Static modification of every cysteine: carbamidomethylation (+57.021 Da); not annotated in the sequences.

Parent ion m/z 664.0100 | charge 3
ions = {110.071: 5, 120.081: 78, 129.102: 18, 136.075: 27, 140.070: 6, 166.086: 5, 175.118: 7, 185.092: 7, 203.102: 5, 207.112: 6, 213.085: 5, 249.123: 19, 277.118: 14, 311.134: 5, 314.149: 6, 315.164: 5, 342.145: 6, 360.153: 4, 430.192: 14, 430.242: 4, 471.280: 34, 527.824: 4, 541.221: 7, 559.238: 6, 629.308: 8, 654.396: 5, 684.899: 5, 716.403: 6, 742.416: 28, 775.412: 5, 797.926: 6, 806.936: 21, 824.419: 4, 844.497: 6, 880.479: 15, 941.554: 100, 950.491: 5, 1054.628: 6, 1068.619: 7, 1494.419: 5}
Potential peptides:
1. ETFEDSNLIPKEILWR | 0.90
Calculated monoisotopic mass: 1989.0207 Da
Explained intensity: 74%
Backbone bonds with an ion: 9 of 15
Source protein: Asparagine synthetase [glutamine-hydrolyzing] (ASNS, P08243)
Protein's organism: Homo sapiens
Peak labels: 120.08 immonium F, 175.12 y_1, 203.10 a_2, 213.09 b_2-H2O, 249.12 int TF, 277.12 int FE, 315.16 int SNL, 360.15 b_3-H2O, 430.19 int DSNL, 471.28 y_7++, 527.82 y_8++, 629.31 b_11-NH3++, 684.90 y_11++, 716.40 y_5, 742.42 y_12++, 797.93 y_13-H2O++, 806.94 y_13++, 844.50 y_6, 880.48 y_14++, 941.55 y_7, 1054.63 y_8

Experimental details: The sample was prepared from Homo sapiens. The peptides result from digestion with trypsin. Fragmentation: HCD.